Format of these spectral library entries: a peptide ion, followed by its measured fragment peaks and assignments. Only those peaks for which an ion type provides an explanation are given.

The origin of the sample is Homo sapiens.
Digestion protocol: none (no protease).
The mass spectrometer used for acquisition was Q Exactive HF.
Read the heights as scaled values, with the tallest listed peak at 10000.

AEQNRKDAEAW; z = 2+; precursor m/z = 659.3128
101.072=159 imm Q
159.092=384 imm W
173.092=884 a2
201.088=670 b2
205.098=1039 y1
276.135=697 y2
329.146=134 b3
421.710=206 b7++
448.717=166 b8-NH3++
457.229=700 b8++
550.267=151 y9-H2O++
599.290=150 b5
650.807=135 parent-NH3++
842.411=967 b7
896.422=168 b8-NH3
913.447=626 b8
1042.489=1869 b9
1085.534=1251 a10
1113.531=2292 b10
1117.542=951 y9
1317.620=10000 parent
Assignment confidence: confident

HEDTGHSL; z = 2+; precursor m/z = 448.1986
86.097=315 imm L/I
110.072=10000 imm H
132.102=331 y1
201.123=284 y2-H2O
219.134=960 y2
225.098=312 int HS
239.114=876 a2
249.097=220 b2-H2O
267.109=1326 b2
338.182=218 y3-H2O
373.647=806 b7-H2O++
382.135=664 b3
439.194=1628 parent-H2O++
512.209=271 a5
522.195=1002 b5-H2O
540.204=3044 b5
649.265=7344 a6
677.263=4250 b6
740.321=281 y7-H2O
764.295=3242 b7
895.388=2104 parent
Assignment confidence: confident

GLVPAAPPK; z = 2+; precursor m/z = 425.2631
70.066=1482 imm P
72.082=6152 imm V
84.081=516 imm K-NH3
86.097=1620 imm L/I
129.102=592 y1-H2O
141.102=163 int PA-CO
143.118=2668 a2
147.113=689 y1
169.097=758 int PA
171.113=2778 b2
240.134=616 int PAA
244.166=973 y2
270.182=337 b3
323.207=391 y3-H2O
337.187=675 int PAAP
341.218=6909 y3
412.256=1002 y4
483.292=380 y5
580.345=10000 y6
Assignment confidence: confident

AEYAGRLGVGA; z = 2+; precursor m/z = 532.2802
84.045=1039 imm E-H2O
86.097=8413 imm L/I
90.056=855 y1
102.055=1170 imm E
136.076=7695 imm Y
147.077=3235 y2
173.092=5957 a2
201.087=4214 b2
364.150=869 b3
629.373=6748 y7
700.410=7119 y8
863.476=10000 y9
Assignment confidence: confident